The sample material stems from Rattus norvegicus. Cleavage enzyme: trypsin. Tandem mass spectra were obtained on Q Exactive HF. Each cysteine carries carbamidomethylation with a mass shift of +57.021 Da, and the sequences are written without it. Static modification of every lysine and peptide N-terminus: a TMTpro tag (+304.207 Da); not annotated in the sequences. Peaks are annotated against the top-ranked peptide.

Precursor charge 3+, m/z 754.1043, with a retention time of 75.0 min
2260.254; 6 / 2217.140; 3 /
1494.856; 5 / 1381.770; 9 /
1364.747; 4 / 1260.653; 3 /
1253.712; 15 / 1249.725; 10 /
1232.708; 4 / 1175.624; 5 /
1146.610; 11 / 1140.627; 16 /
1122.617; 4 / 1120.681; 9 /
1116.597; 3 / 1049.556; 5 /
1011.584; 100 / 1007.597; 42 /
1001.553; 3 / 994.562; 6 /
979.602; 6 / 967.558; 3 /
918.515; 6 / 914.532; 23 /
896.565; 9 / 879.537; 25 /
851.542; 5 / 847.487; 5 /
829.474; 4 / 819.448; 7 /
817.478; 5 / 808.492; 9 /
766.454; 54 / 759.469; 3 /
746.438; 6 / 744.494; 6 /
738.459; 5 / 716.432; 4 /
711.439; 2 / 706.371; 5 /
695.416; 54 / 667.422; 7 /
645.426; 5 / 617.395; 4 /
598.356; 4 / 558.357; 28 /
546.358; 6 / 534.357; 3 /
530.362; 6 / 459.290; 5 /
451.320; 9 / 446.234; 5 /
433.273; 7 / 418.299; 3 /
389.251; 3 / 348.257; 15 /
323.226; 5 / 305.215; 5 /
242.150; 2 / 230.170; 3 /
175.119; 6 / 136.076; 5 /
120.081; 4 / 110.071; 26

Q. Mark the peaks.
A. 175.119 [y1], 389.251 [y3], 716.432 [y6], 817.478 [y7], 914.532 [y8], 1011.584 [y9], 1140.627 [y10], 1253.712 [y11], 1381.770 [y12], 1494.856 [y13], 459.290 [b2], 558.357 [b3], 695.416 [b4], 766.454 [b5], 879.537 [b6], 1007.597 [b7], 1120.681 [b8], 1249.725 [b9], 994.562 [y9-NH3], 1122.617 [y10-H2O], 1364.747 [y12-NH3], 1232.708 [b9-NH3], 530.362 [a3], 667.422 [a4], 738.459 [a5], 851.542 [a6], 979.602 [a7], 242.150 [internal-LQ], 110.071 [immonium H], 305.215 [whole tag]

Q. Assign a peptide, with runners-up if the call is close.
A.
- PGVHALQLEPPTVVETLR (99%)

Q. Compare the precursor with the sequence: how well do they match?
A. The calculated m/z equals 754.1043; accordingly, the error equals 0.0 ppm.

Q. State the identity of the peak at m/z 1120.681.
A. m/z 1120.681 corresponds to b8, i.e. the first 8 residues (PGVHALQL), charge 1+.

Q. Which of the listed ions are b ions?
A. b2, b3, b4, b5, b6, b7, b8 and b9.